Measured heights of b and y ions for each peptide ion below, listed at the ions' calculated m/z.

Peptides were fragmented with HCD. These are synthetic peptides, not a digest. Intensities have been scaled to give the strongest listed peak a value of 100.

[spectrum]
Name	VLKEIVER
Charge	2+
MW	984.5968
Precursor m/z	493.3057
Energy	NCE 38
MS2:
175.119 = 25 y(1); 213.160 = 8 b(2); 387.229 = 16 y(6)++
403.230 = 15 y(3); 443.771 = 10 y(7)++; 470.297 = 5 b(4)
516.314 = 49 y(4); 645.357 = 100 y(5); 773.452 = 86 y(6)
886.536 = 18 y(7)

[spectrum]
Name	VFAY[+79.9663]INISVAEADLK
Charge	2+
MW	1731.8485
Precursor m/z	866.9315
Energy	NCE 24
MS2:
147.113 = 3 y(1); 247.144 = 29 b(2); 260.197 = 9 y(2)
318.181 = 18 b(3); 375.224 = 5 y(3); 446.261 = 13 y(4)
561.211 = 44 b(4); 575.304 = 14 y(5); 646.341 = 30 y(6)
674.295 = 21 b(5); 743.863 = 31 y(13)++; 745.409 = 18 y(7)
788.338 = 21 b(6); 817.397 = 22 y(14)++; 832.441 = 100 y(8)
901.422 = 37 b(7); 945.525 = 17 y(9); 1059.568 = 74 y(10)
1172.652 = 47 y(11); 1287.602 = 4 b(11); 1415.682 = 25 y(12)
1486.719 = 25 y(13)

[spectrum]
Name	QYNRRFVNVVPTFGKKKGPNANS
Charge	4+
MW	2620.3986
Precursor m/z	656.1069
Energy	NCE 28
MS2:
589.315 = 67 b(9)++; 638.849 = 100 b(10)++; 737.899 = 67 b(12)++
801.445 = 67 b(21)+++; 839.944 = 33 b(14)++

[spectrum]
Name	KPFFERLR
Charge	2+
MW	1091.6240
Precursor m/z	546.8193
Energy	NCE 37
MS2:
175.119 = 30 y(1); 226.155 = 9 b(2); 288.203 = 8 y(2)
360.711 = 2 y(5)++; 373.223 = 2 b(3); 434.245 = 8 y(6)++
444.304 = 7 y(3); 459.763 = 2 b(7)++; 482.772 = 100 y(7)++
520.292 = 2 b(4); 573.347 = 4 y(4); 649.334 = 3 b(5)
720.415 = 11 y(5); 805.436 = 5 b(6); 867.484 = 16 y(6)
918.520 = 3 b(7); 964.536 = 24 y(7)

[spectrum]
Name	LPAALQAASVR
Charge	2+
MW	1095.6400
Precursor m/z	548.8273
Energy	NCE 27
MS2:
175.119 = 2 y(1); 211.144 = 10 b(2); 282.181 = 7 b(3)
353.218 = 14 b(4); 361.219 = 4 y(3); 432.257 = 6 y(4)
443.759 = 1 y(9)++; 466.302 = 6 b(5); 492.285 = 100 y(10)++
503.294 = 14 y(5); 594.361 = 3 b(6); 631.352 = 25 y(6)
665.398 = 2 b(7); 736.435 = 1 b(8); 744.436 = 18 y(7)
815.473 = 17 y(8); 886.510 = 27 y(9); 983.563 = 6 y(10)

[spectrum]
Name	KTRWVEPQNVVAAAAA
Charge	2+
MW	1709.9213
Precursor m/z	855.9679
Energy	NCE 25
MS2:
161.092 = 2 y(2); 232.129 = 3 y(3); 303.166 = 4 y(4)
374.203 = 5 y(5); 386.251 = 2 b(3); 473.272 = 4 y(6)
619.836 = 27 b(10)++; 669.370 = 34 b(11)++; 671.399 = 7 b(5)
704.888 = 48 b(12)++; 740.407 = 75 b(13)++; 775.926 = 100 b(14)++
800.441 = 22 b(6); 811.444 = 75 b(15)++; 911.495 = 6 y(10)
1025.553 = 3 b(8); 1040.537 = 1 y(11); 1139.605 = 2 y(12)
1238.664 = 5 b(10); 1337.732 = 4 b(11); 1408.770 = 1 b(12)

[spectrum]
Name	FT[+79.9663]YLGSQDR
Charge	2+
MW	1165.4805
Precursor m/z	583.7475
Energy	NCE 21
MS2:
175.119 = 5 y(1); 290.146 = 3 y(2); 329.090 = 22 b(2)
418.204 = 5 y(3); 419.706 = 6 y(7)++; 492.153 = 15 b(3)
505.237 = 13 y(4); 562.258 = 100 y(5); 605.237 = 17 b(4)
662.259 = 2 b(5); 675.342 = 48 y(6); 838.405 = 46 y(7)
1019.419 = 7 y(8)

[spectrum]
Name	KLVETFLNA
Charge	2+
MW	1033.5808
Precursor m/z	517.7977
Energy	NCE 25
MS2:
204.098 = 75 y(2); 341.255 = 25 b(3); 571.345 = 25 b(5)
718.413 = 100 b(6); 831.497 = 75 b(7)